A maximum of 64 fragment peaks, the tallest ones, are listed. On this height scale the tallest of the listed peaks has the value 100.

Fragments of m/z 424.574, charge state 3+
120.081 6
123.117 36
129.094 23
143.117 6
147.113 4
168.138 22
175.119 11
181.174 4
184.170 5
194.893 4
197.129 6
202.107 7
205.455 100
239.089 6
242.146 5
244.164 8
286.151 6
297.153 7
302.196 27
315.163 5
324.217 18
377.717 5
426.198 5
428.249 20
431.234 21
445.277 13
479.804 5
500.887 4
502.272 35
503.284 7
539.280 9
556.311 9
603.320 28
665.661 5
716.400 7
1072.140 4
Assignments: 175.12 -> y1, 431.23 -> y3, 502.27 -> y4, 603.32 -> y5, 716.40 -> y6, 315.16 -> b3, 428.25 -> b4, 556.31 -> b5, 286.15 -> y2-NH3, 297.15 -> b3-H2O, 539.28 -> b5-NH3
Candidate sequences:
* KGEIQLTAQQR 99%
PTMs: none; Formula: C53H94N18O18; Monoisotopic mass: 1270.6993 Da; Matched intensity: 32%; Bonds covered: 7 of 10; Organism: Pyrococcus furiosus; Order taken from the database: K1-E3

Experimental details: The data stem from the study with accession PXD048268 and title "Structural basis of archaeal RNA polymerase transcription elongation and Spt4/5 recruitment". Organism: Pyrococcus furiosus. The sample: material: His-tag affinity eluate from cell lysate; genotype: His-tagged rpoD (RNA polymerase subunit D); treatment: pulldown bait: His-tagged RNA polymerase; time: 12 hours growth; medium: half-strength SME with yeast extract, peptone, pyruvate; setting: 95 °C, anaerobic. enzyme=trypsin. Note that the instrument was Q Exactive HF.